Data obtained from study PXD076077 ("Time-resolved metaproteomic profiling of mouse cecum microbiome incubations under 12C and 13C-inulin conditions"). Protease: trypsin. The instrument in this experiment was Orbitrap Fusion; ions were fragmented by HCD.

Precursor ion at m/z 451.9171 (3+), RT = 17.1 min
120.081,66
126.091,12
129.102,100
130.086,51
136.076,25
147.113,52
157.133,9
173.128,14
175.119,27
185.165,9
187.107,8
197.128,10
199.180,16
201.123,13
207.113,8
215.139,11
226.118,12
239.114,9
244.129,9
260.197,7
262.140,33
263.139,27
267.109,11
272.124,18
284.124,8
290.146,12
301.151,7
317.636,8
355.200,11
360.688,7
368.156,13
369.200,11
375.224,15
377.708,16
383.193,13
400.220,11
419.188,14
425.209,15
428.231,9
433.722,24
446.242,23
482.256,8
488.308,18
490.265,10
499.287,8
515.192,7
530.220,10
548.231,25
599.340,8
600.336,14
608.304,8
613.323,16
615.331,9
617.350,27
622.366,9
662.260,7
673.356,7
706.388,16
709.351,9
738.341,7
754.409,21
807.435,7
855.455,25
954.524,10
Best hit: KGDVVTHELLDK
Est. probability: 50%
Runners-up: KGDVVTHEILDK (50%)
Measured neutral mass: 1352.729 Da
Assignments under the best match: y1 = 147.113; y2 = 262.140; y3 = 375.224; y4 = 488.308; y5 = 617.350; y6 = 754.409; y6(2+) = 377.708; y7 = 855.455; y7(2+) = 428.231; y8 = 954.524; y11(2+) = 613.323; b3 = 301.151; b4 = 400.220; b5 = 499.287; b6 = 600.336; b7(2+) = 369.200; b8(2+) = 433.722; b9(2+) = 490.265; y1-18 = 129.102; y1-17 = 130.086; y2-18 = 244.129; y5-18 = 599.340; b3-17 = 284.124; b4-17 = 383.193; b5-17 = 482.256; b7-17(2+) = 360.688; b8-17(2+) = 425.209; prec-17(3+) = 446.242; internal VT-28 = 173.128; internal VT = 201.123; internal TH = 239.114; internal HE = 267.109; internal GDV = 272.124
Probable second peptide in the scan: TEHM(ox)FFEEDR/3 at m/z 452.86, with y1 = 175.119; y2 = 290.146; b3 = 368.156; y3 = 419.188; b4 = 515.192; y4 = 548.231; b5 = 662.260